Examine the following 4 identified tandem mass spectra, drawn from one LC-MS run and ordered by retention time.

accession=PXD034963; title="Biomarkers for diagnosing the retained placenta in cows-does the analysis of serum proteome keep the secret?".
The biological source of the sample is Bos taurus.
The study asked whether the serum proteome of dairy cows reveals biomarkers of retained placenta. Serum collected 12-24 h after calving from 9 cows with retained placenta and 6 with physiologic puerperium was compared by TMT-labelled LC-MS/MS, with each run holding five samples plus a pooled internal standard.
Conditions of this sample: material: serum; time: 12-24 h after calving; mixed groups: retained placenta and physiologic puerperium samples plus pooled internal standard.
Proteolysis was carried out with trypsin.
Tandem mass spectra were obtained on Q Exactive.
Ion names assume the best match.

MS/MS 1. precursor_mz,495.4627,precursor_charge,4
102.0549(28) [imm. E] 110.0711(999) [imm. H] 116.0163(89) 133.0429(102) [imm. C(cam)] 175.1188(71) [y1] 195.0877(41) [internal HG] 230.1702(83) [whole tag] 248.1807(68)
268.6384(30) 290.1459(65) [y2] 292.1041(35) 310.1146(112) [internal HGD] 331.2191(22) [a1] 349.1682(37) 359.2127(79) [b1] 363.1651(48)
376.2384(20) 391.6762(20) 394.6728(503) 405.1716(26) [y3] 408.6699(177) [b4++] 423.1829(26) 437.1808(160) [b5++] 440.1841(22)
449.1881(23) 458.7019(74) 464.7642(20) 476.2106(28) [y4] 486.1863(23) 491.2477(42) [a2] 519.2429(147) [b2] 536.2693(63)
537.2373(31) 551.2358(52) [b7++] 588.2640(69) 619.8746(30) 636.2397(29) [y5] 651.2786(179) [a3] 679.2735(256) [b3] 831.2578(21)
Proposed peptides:
- [+229.1629]-EC[+57.0215]C[+57.0215]HGDLLEC[+57.0215]ADDR, probability 0.99
Molecular formula: C74[13C]4H124N23[15N]O30S3 | Monoisotopic mass: 1977.8182 Da | Error: +1.8 ppm | Cleavages seen: 11 of 13 | Measured neutral mass: 1977.822 Da

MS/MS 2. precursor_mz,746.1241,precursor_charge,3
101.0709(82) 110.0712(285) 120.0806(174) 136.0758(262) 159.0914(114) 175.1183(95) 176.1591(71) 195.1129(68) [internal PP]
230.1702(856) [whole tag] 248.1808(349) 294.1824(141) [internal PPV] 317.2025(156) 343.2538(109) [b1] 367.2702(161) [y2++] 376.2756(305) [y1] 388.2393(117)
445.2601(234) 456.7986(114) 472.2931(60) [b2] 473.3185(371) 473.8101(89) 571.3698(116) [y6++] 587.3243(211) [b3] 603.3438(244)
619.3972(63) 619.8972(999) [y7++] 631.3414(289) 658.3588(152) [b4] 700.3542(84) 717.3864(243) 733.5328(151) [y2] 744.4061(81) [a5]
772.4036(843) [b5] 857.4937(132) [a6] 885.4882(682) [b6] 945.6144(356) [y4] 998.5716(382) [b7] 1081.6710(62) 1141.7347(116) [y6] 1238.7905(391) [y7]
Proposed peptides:
- [+229.1629]-IEDANLIPPVPDK[+229.1629]K[+229.1629], probability 0.99
Molecular formula: C94[13C]12H177N20[15N]3O28 | Monoisotopic mass: 2235.3447 Da | Error: +2.6 ppm | Cleavages seen: 11 of 13 | Measured neutral mass: 2235.350 Da

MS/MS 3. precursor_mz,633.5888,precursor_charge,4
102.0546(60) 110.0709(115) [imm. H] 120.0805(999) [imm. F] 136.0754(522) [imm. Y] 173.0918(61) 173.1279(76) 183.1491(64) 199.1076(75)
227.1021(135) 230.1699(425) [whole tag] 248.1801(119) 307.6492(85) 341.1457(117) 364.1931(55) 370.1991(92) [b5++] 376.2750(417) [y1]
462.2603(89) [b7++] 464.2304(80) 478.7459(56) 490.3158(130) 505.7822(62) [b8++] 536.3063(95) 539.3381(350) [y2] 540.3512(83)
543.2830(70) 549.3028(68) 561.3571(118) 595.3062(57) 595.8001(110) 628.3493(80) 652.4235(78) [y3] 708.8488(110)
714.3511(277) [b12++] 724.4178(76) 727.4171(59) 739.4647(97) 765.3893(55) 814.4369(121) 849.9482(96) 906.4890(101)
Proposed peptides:
- [+229.1629]-VDGHTLASSNTDFAFSLYK[+229.1629], probability 0.90
Molecular formula: C109[13C]8H177N25[15N]2O35 | Monoisotopic mass: 2530.3109 Da | Error: +6.0 ppm | Cleavages seen: 7 of 18 | Measured neutral mass: 2530.326 Da

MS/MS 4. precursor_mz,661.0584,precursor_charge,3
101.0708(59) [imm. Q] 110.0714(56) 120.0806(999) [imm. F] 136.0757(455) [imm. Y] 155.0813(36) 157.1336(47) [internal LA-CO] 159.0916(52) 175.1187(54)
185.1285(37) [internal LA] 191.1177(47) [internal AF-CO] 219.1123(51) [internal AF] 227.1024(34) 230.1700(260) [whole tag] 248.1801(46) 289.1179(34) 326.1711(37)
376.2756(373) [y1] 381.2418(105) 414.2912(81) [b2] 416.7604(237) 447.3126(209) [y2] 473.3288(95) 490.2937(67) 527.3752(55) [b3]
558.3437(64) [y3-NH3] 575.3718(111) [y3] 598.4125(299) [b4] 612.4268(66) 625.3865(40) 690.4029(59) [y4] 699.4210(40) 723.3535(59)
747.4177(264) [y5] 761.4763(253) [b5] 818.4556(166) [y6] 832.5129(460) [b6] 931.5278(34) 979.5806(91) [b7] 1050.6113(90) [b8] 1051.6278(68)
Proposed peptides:
- [+229.1629]-ALLAYAFALAGDQAK[+229.1629], probability 0.99
Molecular formula: C87[13C]8H151N19[15N]2O24 | Monoisotopic mass: 1980.1450 Da | Error: +4.2 ppm | Cleavages seen: 13 of 14 | Source protein: Pregnancy zone protein (LOC506828, F1MJK3) | Measured neutral mass: 1980.153 Da